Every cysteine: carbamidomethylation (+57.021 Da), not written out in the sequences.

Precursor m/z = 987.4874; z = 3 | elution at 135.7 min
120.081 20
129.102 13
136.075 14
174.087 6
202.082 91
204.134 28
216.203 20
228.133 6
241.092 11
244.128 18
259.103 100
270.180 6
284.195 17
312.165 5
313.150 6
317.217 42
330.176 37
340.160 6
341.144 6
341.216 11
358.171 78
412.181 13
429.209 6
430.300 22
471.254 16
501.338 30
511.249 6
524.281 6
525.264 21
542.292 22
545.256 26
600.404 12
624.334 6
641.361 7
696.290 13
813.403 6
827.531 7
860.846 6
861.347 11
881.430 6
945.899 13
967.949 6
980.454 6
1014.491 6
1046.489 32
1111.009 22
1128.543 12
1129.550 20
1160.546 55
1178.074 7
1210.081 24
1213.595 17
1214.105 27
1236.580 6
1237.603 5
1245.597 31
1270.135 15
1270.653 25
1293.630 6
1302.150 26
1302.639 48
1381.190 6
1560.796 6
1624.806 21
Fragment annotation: 204.134 = y2, 317.217 = y3, 430.300 = y4, 501.338 = y5, 600.404 = y6, 827.531 = y9, 1624.806 = y15, 881.430 = y16^2, 1046.489 = y20^2, 1111.009 = y21^2, 1160.546 = y22^2, 1210.081 = y23^2, 1245.597 = y24^2, 1302.150 = y25^2, 202.082 = b2, 259.103 = b3, 358.171 = b4, 471.254 = b5, 542.292 = b6, 641.361 = b7, 129.102 = y1-H2O, 1560.796 = y15-CH4SO, 1014.491 = y20-CH4SO^2, 1128.543 = y22-CH4SO^2, 1178.074 = y23-CH4SO^2, 1213.595 = y24-CH4SO^2, 1270.135 = y25-CH4SO^2, 1293.630 = y25-NH3^2, 241.092 = b3-H2O, 340.160 = b4-H2O, 341.144 = b4-NH3, 524.281 = b6-H2O, 525.264 = b6-NH3, 624.334 = b7-NH3, 174.087 = a2, 330.176 = a4, 228.133 = int(GGI), 244.128 = int(SGV), 270.180 = int(GVI), 284.195 = int(VIA), 341.216 = int(GVIA), 136.075 = immonium Y, 1214.105 = y24-CH4SO^2 isotope
Possible sequences: {"NSGVIAVVEGTGDHPCEYM(ox)TGGIVAILGK": "99%"}
Theoretical neutral mass: 2959.4419 Da
Bond coverage: 16 of 28
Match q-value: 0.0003
Precursor neutral mass: 2959.440 Da
Residues whose order the peaks leave open: N1-S2, G10-D13, P15-T20, G21-I23, G28-K29

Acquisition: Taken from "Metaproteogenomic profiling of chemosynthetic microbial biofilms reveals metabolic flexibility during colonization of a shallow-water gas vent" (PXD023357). Sample conditions: organism: microbial mat metagenome (Epsilon- and Gammaproteobacteria); material: filamentous microbial biofilm; setting: shallow-water marine gas vent, about 3 m depth; extract: total protein, Laemmli buffer and urea, in-gel trypsin digest; method: label-free nanoLC-MS/MS, C18, Q Exactive HF, data-dependent acquisition. The protein sample was treated with trypsin for digestion.